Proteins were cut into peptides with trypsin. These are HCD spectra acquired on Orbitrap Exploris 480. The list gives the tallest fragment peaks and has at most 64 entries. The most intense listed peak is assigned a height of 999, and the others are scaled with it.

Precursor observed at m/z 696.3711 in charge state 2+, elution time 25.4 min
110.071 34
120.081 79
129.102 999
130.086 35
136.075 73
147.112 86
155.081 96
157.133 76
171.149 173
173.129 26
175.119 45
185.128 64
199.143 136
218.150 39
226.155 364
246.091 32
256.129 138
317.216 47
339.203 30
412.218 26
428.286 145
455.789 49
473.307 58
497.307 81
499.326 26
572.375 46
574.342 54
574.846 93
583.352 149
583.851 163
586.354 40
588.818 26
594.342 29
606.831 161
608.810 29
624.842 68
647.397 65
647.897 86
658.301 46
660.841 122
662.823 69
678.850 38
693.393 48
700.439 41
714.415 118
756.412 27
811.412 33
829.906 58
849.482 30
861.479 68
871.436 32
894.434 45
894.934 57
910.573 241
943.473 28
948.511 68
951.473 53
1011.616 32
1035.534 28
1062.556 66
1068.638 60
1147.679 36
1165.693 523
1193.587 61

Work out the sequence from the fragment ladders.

For the precursor at m/z 696.3711 in charge state 2+, the neutral mass is 1390.728 Da.

The y ions, taken from the C-terminus, build up from water plus a proton (19.018):
y1 147.112: +128.094 = K
y2 218.150: +71.038 = A
y4 428.286: +210.136 = a gap that could be L/I + P
y5 499.326: +71.040 = A
y6 586.354: +87.028 = S
y? 714.415: +128.061 = a gap that could be Q, or A + G
y? 861.479: +147.064 = F
y? 948.511: +87.032 = S
y? 1062.556: +114.045 = N
y? 1193.587: +131.031 = M
Whole peptide (MH+) minus the last y ion: 198.15 = possibly V + V

Together the steps give [198.15 Da]MNSF[128.061 Da]SA[210.136 Da]AK, with each open stretch written as its mass.

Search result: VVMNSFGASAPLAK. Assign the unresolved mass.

198.15: VV, 198.137 by calculation
128.061: GA, 128.059 by calculation
210.136: PL, 210.137 by calculation
Whole peptide: calculated 1390.728 Da, measured 1390.728.

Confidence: 0.99
Peak assignments: 147.112 -> y1, 218.150 -> y2, 428.286 -> y4, 499.326 -> y5, 586.354 -> y6, 714.415 -> y8, 861.479 -> y9, 948.511 -> y10, 1062.556 -> y11, 1193.587 -> y12, 199.143 -> b2, 129.102 -> y1-H2O, 130.086 -> y1-NH3, 171.149 -> a2, 120.081 -> F immonium